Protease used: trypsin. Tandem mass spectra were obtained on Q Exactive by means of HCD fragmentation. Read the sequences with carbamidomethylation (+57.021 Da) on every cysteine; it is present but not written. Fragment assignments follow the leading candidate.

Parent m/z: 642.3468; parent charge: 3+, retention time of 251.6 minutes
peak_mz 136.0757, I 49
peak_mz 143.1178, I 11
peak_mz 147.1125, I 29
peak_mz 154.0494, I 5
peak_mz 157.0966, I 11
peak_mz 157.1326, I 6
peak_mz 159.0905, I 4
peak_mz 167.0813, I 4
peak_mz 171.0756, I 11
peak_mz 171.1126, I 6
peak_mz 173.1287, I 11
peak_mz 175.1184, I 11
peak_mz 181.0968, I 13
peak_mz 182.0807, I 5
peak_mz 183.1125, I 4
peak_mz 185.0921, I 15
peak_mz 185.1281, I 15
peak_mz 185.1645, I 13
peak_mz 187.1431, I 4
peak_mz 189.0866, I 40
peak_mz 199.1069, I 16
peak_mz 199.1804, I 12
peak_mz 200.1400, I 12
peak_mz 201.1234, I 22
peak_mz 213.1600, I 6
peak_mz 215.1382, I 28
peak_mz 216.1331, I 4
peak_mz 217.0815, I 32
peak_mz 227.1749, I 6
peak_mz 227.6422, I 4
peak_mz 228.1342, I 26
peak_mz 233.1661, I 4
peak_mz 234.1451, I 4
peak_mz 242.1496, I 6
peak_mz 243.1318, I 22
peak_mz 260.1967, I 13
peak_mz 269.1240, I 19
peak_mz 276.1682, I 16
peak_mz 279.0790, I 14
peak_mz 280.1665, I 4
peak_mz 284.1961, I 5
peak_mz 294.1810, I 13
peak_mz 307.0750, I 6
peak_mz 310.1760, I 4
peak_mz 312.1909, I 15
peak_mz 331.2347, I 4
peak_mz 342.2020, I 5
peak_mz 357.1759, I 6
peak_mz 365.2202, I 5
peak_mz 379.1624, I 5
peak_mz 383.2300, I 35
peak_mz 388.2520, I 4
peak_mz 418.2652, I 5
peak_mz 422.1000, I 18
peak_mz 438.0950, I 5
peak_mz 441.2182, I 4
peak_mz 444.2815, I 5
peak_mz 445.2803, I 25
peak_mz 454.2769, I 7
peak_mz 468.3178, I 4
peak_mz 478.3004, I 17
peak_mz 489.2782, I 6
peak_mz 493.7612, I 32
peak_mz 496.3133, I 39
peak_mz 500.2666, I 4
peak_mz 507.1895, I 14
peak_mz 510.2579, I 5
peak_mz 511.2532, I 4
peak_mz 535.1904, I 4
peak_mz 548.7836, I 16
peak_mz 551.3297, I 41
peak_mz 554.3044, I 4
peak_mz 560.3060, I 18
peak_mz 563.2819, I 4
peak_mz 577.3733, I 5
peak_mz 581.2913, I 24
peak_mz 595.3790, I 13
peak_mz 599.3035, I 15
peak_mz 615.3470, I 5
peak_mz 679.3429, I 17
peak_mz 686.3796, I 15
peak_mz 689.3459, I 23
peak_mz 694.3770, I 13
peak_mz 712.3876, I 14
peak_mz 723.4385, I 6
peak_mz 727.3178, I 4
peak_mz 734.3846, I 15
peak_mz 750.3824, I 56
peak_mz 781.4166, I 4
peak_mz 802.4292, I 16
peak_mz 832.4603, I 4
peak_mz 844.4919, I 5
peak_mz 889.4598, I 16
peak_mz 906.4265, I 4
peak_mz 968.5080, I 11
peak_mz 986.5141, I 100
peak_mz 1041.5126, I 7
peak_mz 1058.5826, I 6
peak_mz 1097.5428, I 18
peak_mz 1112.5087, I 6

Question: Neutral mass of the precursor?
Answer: That works out to 1924.019 Da: (m/z − 1.00728) × 3.

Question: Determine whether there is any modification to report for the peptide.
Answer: None to report.

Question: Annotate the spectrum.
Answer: 147.1125 y1, 189.0866 a2, 217.0815 b2, 260.1967 y2, 284.1961 ALV internal, 294.1810 PTL-H2O internal, 312.1909 PTL internal, 383.2300 PTLA internal, 388.2520 y3, 445.2803 y4, 493.7612 y9²⁺, 496.3133 PTLAL internal, 510.2579 b5-H2O, 548.7836 y10-H2O²⁺, 560.3060 y5, 581.2913 b6-H2O, 595.3790 PTLALV internal, 599.3035 b6, 689.3459 y6, 694.3770 b7-H2O, 712.3876 b7, 802.4292 y7, 889.4598 y8, 968.5080 y9-H2O, 986.5141 y9, 1097.5428 y10-NH3

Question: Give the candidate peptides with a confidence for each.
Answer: SEPTLALVQPSIEDGQLK (confident)

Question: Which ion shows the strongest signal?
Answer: The ion y9 accounts for m/z 986.5141: the last 9 residues (PSIEDGQLK), charge 1+.

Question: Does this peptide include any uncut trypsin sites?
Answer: The peptide contains none.

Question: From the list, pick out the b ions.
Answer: b2, b6 and b7.

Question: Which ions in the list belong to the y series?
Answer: y1, y2, y3, y4, y5, y6, y7, y8 and y9.